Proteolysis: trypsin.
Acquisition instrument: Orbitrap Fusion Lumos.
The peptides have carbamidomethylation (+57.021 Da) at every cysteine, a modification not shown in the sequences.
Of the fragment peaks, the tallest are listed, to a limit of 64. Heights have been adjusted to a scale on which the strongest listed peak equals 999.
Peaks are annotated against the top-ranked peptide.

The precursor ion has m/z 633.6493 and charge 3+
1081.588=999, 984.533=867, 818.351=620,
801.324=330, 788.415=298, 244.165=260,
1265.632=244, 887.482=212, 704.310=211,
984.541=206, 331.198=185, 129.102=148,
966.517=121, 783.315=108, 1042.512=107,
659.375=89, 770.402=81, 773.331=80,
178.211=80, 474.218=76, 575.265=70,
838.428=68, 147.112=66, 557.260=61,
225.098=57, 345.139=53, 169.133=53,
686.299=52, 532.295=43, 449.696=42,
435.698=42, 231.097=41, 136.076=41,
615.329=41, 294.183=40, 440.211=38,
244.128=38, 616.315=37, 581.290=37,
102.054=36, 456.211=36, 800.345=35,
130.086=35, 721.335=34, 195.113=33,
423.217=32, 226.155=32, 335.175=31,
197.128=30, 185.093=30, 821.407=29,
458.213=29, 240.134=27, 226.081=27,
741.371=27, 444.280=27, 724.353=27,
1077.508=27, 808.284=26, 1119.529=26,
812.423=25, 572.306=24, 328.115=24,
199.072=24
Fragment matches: imm. E = 102.054, y1-H2O = 129.102, y1-NH3 = 130.086, y1 = 147.112, internal-PV-CO = 169.133, internal-SP = 185.093, internal-PP = 195.113, internal-PV = 197.128, y2-H2O = 226.155, internal-TE = 231.097, b2 = 244.128, y2 = 244.165, internal-PPV = 294.183, y3 = 331.198, internal-TEN = 345.139, internal-PVEN = 440.211, y4 = 444.280, b8-NH3++ = 449.696, b4-H2O = 456.211, b4 = 474.218, y10-H2O++ = 532.295, b5-H2O = 557.260, b5 = 575.265, y6 = 659.375, b6-H2O = 686.299, b6 = 704.310, y7-H2O = 770.402, y7 = 788.415, b7-H2O = 800.345, b7-NH3 = 801.324, b7 = 818.351, y8 = 887.482, y9-H2O = 966.517, y9 = 984.533, y10 = 1081.588
Top hit: KDTETENPPVENTLSPK 0.99
PTMs: none
Formula: C80H131N21O32
Matched intensity: 77%
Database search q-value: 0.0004
Measured neutral mass: 1897.926 Da
Stretches of unproven order: K1-D2, T3-E4, N12-T13